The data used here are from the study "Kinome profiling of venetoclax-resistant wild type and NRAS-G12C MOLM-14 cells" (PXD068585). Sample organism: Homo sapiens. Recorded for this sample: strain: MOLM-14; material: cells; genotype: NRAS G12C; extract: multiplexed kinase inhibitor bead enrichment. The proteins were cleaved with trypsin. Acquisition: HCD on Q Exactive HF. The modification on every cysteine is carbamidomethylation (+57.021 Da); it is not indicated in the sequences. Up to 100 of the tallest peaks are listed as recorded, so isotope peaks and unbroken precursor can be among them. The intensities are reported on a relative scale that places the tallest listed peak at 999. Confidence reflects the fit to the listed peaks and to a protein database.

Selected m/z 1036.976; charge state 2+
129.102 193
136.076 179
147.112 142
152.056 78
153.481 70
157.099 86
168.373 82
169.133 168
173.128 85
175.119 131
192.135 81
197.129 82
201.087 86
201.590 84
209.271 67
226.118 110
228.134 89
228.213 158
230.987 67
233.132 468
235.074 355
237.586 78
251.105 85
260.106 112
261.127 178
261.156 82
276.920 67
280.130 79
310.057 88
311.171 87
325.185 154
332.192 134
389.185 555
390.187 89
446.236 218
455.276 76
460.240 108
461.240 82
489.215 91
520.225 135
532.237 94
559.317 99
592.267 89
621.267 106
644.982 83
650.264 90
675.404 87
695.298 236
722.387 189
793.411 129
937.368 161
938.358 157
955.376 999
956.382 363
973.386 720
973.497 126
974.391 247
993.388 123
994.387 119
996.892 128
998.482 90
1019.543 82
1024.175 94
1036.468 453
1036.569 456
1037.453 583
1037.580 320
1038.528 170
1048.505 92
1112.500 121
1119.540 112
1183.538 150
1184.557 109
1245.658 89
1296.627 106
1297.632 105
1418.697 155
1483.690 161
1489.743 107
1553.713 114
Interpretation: M(+15.99)IQMAGEIADGM(+15.99)AYLNANK - almost certain
Modified residues: oxidation on M1 and oxidation on M12 | Calculated mass: 2071.9377 Da | Matched intensity: 31% | Bond coverage: 13 of 18 | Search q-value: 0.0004 | Organism: Homo sapiens | Observed mass: 2071.937 Da
Fragment assignments: b(3) (389.185) | a(2) (233.132) | y(4) (446.236) | y(1)-H2O (129.102) | y(6) (722.387) | Y immonium (136.076) | b(2) (261.127) | y(14)-CH4SO (1418.697) | b(3)-CH4SO (325.185) | y(11) (1183.538) | y(1) (147.112) | b(4) (520.225) | y(3) (332.192) | y(7) (793.411) | y(10) (1112.500) | y(15) (1553.713) | y(11)-CH4SO (1119.540) | MAG internal (260.106) | y(12) (1296.627) | y(12) 13C (1297.632) | y(5) (559.317) | y(10)-CH4SO (1048.505) | y(11)^2 (592.267) | b(3) 13C (390.187) | b(2)-CH4SO (197.129) | y(2) (261.156)